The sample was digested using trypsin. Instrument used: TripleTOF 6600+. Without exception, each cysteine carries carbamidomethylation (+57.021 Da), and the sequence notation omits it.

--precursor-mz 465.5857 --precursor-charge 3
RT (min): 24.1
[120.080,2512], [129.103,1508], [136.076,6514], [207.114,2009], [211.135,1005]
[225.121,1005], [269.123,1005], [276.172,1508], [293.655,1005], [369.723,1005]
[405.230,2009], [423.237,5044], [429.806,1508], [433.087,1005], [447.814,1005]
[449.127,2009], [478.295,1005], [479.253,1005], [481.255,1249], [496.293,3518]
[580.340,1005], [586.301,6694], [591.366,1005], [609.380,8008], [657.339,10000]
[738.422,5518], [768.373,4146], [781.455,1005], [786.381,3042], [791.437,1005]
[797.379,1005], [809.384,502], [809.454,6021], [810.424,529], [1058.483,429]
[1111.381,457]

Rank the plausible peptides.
{"ERPLIEAYFTR": "99%"}

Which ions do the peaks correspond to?
imm F 120.080; imm Y 136.076; b2-NH3 269.123; y2 276.172; y4++ 293.655; b7++ 405.230; y3 423.237; b4 496.293; y4 586.301; b5-H2O 591.366; b5 609.380; y5 657.339; b6 738.422; y6-H2O 768.373; a7 781.455; y6 786.381; b7-H2O 791.437; b7 809.454